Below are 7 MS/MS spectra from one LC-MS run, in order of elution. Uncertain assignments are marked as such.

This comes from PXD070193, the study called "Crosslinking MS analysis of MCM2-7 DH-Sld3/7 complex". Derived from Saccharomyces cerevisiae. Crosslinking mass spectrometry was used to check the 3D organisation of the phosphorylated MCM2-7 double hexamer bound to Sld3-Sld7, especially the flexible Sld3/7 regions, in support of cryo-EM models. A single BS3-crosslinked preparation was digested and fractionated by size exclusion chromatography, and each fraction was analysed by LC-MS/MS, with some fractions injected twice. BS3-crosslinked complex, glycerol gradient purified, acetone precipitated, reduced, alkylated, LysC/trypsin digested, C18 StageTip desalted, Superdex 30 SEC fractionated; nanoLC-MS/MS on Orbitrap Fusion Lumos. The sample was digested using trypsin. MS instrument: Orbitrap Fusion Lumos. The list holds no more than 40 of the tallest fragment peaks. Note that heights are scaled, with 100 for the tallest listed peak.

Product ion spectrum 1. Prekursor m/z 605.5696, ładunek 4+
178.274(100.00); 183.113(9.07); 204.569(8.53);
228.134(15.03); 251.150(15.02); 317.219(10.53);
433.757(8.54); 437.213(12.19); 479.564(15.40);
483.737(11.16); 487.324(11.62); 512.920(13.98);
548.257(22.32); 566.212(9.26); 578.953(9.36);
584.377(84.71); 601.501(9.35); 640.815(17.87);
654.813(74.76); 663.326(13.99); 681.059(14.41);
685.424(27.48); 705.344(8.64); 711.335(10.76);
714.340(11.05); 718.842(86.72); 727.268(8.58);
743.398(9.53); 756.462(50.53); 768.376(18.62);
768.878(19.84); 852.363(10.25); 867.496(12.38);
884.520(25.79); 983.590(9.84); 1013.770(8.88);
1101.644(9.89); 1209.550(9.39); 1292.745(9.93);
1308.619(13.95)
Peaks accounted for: 228.13 = VQ internal, 251.15 = b2, 317.22 = y2, 433.76 = y8-18^2+, 479.56 = b12^3+, 483.74 = b8^2+, 487.32 = y4, 548.26 = b9^2+, 578.95 = b15^3+, 584.38 = y5, 654.81 = b11^2+, 685.42 = y6, 718.84 = b12^2+, 756.46 = y7, 768.38 = b13^2+, 768.88 = b13^2+ 13C, 867.50 = y8-17, 884.52 = y8, 983.59 = y9, 1209.55 = b10, 1308.62 = b11
Putative IDs: {"LHERVDSEENVQVQATPAVK[+42.0106]K": "fairly high, 90%"}

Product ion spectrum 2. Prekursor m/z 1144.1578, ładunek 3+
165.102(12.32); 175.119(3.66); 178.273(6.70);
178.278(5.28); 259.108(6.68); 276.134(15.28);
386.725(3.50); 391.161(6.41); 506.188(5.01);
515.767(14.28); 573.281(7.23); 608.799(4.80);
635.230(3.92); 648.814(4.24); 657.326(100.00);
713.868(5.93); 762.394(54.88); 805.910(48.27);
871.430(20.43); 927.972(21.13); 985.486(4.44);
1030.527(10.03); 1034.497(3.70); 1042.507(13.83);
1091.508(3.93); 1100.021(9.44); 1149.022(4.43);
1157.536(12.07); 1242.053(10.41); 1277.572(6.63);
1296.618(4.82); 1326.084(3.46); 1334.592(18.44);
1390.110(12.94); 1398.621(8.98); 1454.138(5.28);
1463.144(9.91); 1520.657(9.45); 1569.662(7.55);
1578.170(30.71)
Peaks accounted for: -
Putative IDs: not identified

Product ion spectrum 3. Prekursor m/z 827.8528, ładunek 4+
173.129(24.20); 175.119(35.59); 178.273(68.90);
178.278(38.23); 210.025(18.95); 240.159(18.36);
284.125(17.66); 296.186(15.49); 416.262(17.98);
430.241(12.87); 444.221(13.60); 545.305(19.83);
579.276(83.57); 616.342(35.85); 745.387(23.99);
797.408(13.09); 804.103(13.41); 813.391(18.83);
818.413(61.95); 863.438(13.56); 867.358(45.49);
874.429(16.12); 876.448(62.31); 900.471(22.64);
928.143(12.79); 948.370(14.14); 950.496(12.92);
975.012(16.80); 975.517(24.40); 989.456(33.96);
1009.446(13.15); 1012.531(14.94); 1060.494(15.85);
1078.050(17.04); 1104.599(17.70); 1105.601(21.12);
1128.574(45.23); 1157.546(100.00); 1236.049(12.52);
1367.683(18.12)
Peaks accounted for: 175.12 = y1, 284.13 = PAD internal, 416.26 = y3, 545.31 = y4, 579.28 = y10^2+, 616.34 = y5, 745.39 = y6, 874.43 = y7, 948.37 = b8, 989.46 = y8, 1060.49 = y9, 1157.55 = y10, 1367.68 = y12
Putative IDs: {"FQDDEQNAGEDDNDIM[+15.9949]SPLPADEEAELQR picked at isotope +1": "fairly high, 90%"}

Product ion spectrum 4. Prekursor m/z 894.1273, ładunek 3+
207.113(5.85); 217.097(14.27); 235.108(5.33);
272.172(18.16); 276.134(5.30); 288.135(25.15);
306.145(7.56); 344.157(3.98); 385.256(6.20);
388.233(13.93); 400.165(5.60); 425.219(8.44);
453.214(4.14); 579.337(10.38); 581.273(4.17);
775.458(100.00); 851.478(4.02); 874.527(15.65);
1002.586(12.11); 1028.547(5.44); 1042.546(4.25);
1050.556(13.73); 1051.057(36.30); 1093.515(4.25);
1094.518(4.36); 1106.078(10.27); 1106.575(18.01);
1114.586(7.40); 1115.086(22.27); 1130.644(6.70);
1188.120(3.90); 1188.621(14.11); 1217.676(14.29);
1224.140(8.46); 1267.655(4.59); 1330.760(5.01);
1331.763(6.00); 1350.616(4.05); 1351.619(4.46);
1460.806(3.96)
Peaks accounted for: 207.11 = a2, 217.10 = b2-18, 235.11 = b2, 272.17 = y2, 276.13 = FQ internal, 288.14 = b3-18, 306.15 = b3, 344.16 = SQQ internal, 385.26 = y3, 388.23 = y7^2+, 400.17 = E[-18.0106]C[+57.0215]K internal, 425.22 = a4, 453.21 = b4, 579.34 = y5, 581.27 = b5, 775.46 = y7, 874.53 = y8, 1002.59 = y9, 1050.56 = y18^2+, 1093.52 = b9, 1094.52 = b9 13C, 1106.08 = y19-17^2+, 1106.58 = y19-17^2+ 13C, 1114.59 = y19^2+, 1130.64 = y10, 1188.12 = y20^2+, 1217.68 = y11, 1330.76 = y12, 1331.76 = y12 13C, 1350.62 = b11, 1351.62 = b11 13C
Putative IDs: {"FSAFQE[-18.0106]C[+57.0215]KIQELSQQVPVGHIPR": "low, 55%", "FSAFQEC[+57.0215]KIQE[-18.0106]LSQQVPVGHIPR": "very low, 30%"}
Too few site-determining ions to place the modification firmly.

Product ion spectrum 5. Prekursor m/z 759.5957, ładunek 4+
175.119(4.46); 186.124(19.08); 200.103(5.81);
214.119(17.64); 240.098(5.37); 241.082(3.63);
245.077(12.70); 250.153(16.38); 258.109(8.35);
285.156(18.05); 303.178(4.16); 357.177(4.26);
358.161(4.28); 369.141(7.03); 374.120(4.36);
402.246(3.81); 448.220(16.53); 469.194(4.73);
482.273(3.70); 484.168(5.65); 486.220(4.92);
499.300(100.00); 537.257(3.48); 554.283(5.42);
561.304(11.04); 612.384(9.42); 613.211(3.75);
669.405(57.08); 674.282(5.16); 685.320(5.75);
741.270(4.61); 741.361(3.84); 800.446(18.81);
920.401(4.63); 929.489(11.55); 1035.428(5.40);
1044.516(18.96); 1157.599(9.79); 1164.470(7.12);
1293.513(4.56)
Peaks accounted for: 175.12 = y1, 186.12 = a2, 200.10 = AQ internal, 214.12 = b2, 240.10 = EQ-18 internal, 245.08 = DE internal, 250.15 = y4^2+, 258.11 = EQ internal, 285.16 = b3, 303.18 = y2, 357.18 = QLD internal, 358.16 = LDE internal, 374.12 = EDE internal, 402.25 = y3, 448.22 = b4, 482.27 = y4-17, 486.22 = QLDE internal, 499.30 = y4, 561.30 = b5, 612.38 = y5, 669.41 = y6, 800.45 = y7, 920.40 = b8, 929.49 = y8, 1035.43 = b9, 1044.52 = y9, 1157.60 = y10, 1164.47 = b10, 1293.51 = b11
Putative IDs: {"NVAYIDDEDEEQEGAAQLDEMGLPVQR picked at isotope +1": "high, 99%"}

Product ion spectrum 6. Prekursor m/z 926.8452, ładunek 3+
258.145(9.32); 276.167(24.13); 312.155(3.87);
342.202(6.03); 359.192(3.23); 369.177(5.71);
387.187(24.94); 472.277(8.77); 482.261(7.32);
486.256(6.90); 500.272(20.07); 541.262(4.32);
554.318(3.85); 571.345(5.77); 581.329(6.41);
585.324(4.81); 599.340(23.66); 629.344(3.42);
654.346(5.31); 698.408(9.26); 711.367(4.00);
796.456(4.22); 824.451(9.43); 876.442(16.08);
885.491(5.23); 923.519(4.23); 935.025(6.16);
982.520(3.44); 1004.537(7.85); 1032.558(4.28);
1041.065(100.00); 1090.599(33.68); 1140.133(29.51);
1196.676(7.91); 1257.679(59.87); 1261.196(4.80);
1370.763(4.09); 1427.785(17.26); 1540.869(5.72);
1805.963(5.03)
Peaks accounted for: 258.15 = b3, 276.17 = y2, 312.16 = VPD internal, 342.20 = VEI internal, 359.19 = a4, 369.18 = b4-18, 387.19 = b4, 472.28 = a5, 482.26 = b5-18, 486.26 = PSSTL internal, 500.27 = b5, 541.26 = PDVTQ internal, 571.35 = a6, 581.33 = b6-18, 599.34 = b6, 629.34 = y12^2+, 654.35 = PDVTQL internal, 698.41 = b7, 876.44 = y8, 885.49 = y17^2+, 935.03 = y18^2+, 1004.54 = y9, 1032.56 = y20-17^2+, 1041.07 = y20^2+, 1090.60 = y21^2+, 1140.13 = y22^2+, 1196.68 = y23^2+, 1257.68 = y12, 1261.20 = y24^2+, 1370.76 = y13, 1427.79 = y14, 1540.87 = y15
Putative IDs: {"TGVEIVVPDVTQLGLPGVKPSSTLDTR": "high, 99%"}
Specificity: one end was not made by the enzyme

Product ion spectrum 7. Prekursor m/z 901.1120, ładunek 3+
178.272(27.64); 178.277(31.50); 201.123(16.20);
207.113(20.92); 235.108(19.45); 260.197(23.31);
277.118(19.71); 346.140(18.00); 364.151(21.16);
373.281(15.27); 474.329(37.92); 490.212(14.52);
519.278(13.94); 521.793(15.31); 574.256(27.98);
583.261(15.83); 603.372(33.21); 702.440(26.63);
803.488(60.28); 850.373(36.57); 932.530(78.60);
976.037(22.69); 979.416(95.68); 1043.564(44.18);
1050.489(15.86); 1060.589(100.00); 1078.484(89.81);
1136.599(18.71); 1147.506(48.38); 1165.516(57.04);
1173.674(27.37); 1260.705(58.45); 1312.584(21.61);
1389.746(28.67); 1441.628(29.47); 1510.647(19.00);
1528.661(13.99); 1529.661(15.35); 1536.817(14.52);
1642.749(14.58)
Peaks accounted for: 201.12 = IS internal, 207.11 = SF-28 internal, 235.11 = SF internal, 260.20 = y2, 277.12 = FE internal, 346.14 = SFE-18 internal, 364.15 = SFE internal, 373.28 = y3, 474.33 = y4, 490.21 = b9^2+, 521.79 = y9-18^2+, 574.26 = b11-18^2+, 583.26 = b11^2+, 603.37 = y5, 702.44 = y6, 803.49 = y7, 850.37 = b8, 932.53 = y8, 979.42 = b9, 1043.56 = y9-17, 1050.49 = a10, 1060.59 = y9, 1078.48 = b10, 1147.51 = b11-18, 1165.52 = b11, 1173.67 = y10, 1260.71 = y11, 1312.58 = b12, 1389.75 = y12, 1441.63 = b13, 1510.65 = b14-18, 1528.66 = b14, 1529.66 = b14 13C, 1536.82 = y13
Putative IDs: {"RISM[+31.9898]GSGEEVSFESLQETVETLLK": "medium, 80%"}